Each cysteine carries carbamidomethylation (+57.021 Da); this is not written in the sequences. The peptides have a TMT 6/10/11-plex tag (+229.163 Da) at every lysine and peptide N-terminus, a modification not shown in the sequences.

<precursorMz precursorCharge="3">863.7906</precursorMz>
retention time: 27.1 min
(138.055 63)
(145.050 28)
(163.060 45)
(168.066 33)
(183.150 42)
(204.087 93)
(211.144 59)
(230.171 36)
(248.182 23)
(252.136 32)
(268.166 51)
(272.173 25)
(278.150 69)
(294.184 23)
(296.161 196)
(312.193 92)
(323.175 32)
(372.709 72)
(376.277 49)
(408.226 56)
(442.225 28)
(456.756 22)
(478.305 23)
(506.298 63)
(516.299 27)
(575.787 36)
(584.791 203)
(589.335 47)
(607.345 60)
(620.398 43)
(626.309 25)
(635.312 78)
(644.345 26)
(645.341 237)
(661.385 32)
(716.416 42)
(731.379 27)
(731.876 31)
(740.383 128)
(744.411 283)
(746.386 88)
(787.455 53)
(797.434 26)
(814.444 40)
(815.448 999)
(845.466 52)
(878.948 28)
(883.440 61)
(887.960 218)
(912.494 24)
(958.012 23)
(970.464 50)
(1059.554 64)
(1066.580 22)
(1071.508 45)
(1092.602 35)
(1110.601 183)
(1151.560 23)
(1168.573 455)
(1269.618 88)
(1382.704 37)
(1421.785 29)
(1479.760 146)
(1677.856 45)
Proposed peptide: GTQEVAPPTPLTPTSHTANTSPR
Est. probability: 90%
Close rivals: GTQEVAPPTPLTPTSHATNTSPR (5%)
The order of two neighbouring residues is in doubt.
Modified residues: only the fixed ones; Chemical formula: C108[13C]4H182N31[15N]O38; Calculated mass: 2588.3397 Da; Precursor error: +4.0 ppm; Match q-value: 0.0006; Taxon: Rattus norvegicus; Neutral mass: 2588.350 Da; Residues whose order the peaks leave open: G1-Q3, P8-T9, P13-T14, T17-S21, P22-R23
Identified fragments for the first candidate:
(138.055 63) "unassigned"
(145.050 28) "unassigned"
(163.060 45) "unassigned"
(168.066 33) "unassigned"
(183.150 42) "int. PL-CO"
(204.087 93) "unassigned"
(211.144 59) "int. PL"
(230.171 36) "whole tag"
(248.182 23) "unassigned"
(252.136 32) "unassigned"
(268.166 51) "int. VAP"
(272.173 25) "y2+"
(278.150 69) "int. PPT-H2O"
(294.184 23) "int. TPL-H2O"
(296.161 196) "int. PPT"
(312.193 92) "int. TPL"
(323.175 32) "unassigned"
(372.709 72) "unassigned"
(376.277 49) "unassigned"
(408.226 56) "unassigned"
(442.225 28) "y8++"
(456.756 22) "unassigned"
(478.305 23) "unassigned"
(506.298 63) "int. PPTPL"
(516.299 27) "b3+"
(575.787 36) "y11-H2O++"
(584.791 203) "y11++"
(589.335 47) "unassigned"
(607.345 60) "int. PPTPLT"
(620.398 43) "unassigned"
(626.309 25) "y12-H2O++"
(635.312 78) "y12++"
(644.345 26) "unassigned"
(645.341 237) "b4+"
(661.385 32) "unassigned"
(716.416 42) "a5+"
(731.379 27) "y14-H2O++"
(731.876 31) "y14-NH3++"
(740.383 128) "y14++"
(744.411 283) "b5+"
(746.386 88) "y7+"
(787.455 53) "a6+"
(797.434 26) "b6-H2O+"
(814.444 40) "unassigned"
(815.448 999) "b6+"
(845.466 52) "unassigned"
(878.948 28) "y17-H2O++"
(883.440 61) "y8+"
(887.960 218) "y17++"
(912.494 24) "b7+"
(958.012 23) "unassigned"
(970.464 50) "y9+"
(1059.554 64) "unassigned"
(1066.580 22) "unassigned"
(1071.508 45) "unassigned"
(1092.602 35) "unassigned"
(1110.601 183) "b9+"
(1151.560 23) "unassigned"
(1168.573 455) "y11+"
(1269.618 88) "y12+"
(1382.704 37) "y13+"
(1421.785 29) "b12+"
(1479.760 146) "y14+"
(1677.856 45) "y16+"

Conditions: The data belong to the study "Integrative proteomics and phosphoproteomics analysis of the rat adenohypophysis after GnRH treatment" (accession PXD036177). Sample from Rattus norvegicus. Sample details: material: adenohypophysis; multiplexed conditions: negative control and GnRH (gonadorelin) treated. The protein sample was treated with trypsin for digestion. Run on Q Exactive HF, fragmented with HCD.